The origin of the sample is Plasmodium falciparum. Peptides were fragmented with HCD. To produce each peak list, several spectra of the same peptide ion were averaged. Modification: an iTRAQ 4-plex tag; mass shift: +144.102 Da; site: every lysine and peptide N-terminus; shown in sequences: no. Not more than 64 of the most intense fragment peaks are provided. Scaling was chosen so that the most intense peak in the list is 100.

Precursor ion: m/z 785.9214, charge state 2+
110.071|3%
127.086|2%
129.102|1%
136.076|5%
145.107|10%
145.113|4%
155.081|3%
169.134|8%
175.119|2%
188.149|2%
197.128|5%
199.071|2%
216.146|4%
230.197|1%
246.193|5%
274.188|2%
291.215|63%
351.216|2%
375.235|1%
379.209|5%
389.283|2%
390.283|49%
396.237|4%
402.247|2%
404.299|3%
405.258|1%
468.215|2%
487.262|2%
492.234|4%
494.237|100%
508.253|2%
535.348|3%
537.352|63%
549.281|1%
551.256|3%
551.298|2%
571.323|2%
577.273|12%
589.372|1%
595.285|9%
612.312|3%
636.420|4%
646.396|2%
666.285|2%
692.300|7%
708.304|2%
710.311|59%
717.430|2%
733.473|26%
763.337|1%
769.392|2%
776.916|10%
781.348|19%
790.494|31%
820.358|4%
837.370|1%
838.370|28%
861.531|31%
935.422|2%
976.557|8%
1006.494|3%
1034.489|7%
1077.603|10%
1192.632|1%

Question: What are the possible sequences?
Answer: AYDTDAGPVFVK
Estimated confidence: 99%

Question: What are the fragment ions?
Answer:
494.237,b3
291.215,y1
537.352,y3
710.311,b5
390.283,y2
861.531,y7
790.494,y6
838.370,b7
733.473,y5
781.348,b6
577.273,b4-H2O
145.107,cleaved tag
1077.603,y9
776.916,precursor-H2O^2
595.285,b4
976.557,y8
169.134,int PV-CO
692.300,b5-H2O
1034.489,b9
136.076,immonium Y
197.128,int PV
379.209,b2
820.358,b7-H2O
636.420,y4
216.146,b1
1006.494,a9
155.081,int GP
351.216,a2
127.086,int GP-CO
274.188,y1-NH3
935.422,b8
188.149,a1
763.337,b6-H2O
1192.632,y10

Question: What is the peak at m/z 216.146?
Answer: m/z 216.146: b1, the first residue (A), charge 1+.

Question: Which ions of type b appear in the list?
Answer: b1, b2, b3, b4, b5, b6, b7, b8 and b9.

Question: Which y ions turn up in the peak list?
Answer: y1, y2, y3, y4, y5, y6, y7, y8, y9 and y10.